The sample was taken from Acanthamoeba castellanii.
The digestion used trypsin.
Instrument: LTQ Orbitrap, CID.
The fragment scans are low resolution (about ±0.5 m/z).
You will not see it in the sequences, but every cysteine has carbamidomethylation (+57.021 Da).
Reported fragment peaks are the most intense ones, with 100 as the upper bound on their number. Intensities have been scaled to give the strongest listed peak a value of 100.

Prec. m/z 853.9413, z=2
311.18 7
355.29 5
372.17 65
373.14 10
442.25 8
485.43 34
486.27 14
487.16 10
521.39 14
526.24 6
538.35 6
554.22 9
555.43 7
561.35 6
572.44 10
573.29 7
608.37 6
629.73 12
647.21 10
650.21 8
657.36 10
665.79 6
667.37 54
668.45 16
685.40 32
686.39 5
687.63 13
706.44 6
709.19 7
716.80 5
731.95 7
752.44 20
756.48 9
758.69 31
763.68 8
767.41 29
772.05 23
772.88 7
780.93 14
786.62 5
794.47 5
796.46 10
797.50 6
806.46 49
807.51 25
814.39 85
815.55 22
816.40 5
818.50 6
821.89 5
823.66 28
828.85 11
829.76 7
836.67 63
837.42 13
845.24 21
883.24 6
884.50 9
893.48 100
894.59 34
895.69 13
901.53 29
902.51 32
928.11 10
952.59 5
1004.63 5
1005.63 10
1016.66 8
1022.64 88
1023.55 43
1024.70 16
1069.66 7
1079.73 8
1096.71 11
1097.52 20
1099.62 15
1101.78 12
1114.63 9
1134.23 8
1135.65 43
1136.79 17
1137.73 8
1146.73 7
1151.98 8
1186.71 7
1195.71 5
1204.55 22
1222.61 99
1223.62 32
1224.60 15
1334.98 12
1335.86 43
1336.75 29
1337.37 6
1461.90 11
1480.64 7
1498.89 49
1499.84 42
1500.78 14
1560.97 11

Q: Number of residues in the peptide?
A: It has 15 residues.

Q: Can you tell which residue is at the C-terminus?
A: Lysine [K].

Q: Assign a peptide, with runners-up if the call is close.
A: AHYLSIESPTSFQVK - 0.99

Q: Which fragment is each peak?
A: 372.17 -> b3; 373.14 -> b3 isotope; 485.43 -> b4; 486.27 -> b4 isotope; 521.39 -> y4; 554.22 -> b5-H2O; 572.44 -> b5; 608.37 -> y5; 657.36 -> a6; 667.37 -> b6-H2O or b12²⁺; 685.40 -> b6; 686.39 -> b6 isotope; 780.93 -> b14²⁺; 796.46 -> b7-H2O; 797.50 -> b7-H2O isotope; 806.46 -> y7; 807.51 -> y7 isotope; 814.39 -> b7; 815.55 -> b7 isotope; 818.50 -> y14²⁺; 845.24 -> p-H2O²⁺; 893.48 -> y8; 894.59 -> y8 isotope; 901.53 -> b8; 1004.63 -> y9-H2O; 1022.64 -> y9; 1023.55 -> y9 isotope; 1099.62 -> b10; 1135.65 -> y10; 1136.79 -> y10 isotope; 1186.71 -> b11; 1222.61 -> y11; 1223.62 -> y11 isotope; 1335.86 -> y12; 1336.75 -> y12 isotope; 1461.90 -> b13; 1498.89 -> y13; 1499.84 -> y13 isotope; 1560.97 -> b14

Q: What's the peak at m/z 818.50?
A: The peak at m/z 818.50 comes from y14²⁺, that is, the last 14 residues (HYLSIESPTSFQVK), charge 2+.

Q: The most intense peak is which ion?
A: Ion y8 is the peak at m/z 893.48: the last 8 residues (SPTSFQVK), charge 1+.

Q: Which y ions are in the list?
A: y4, y5, y7, y8, y9, y10, y11, y12, y13 and y14.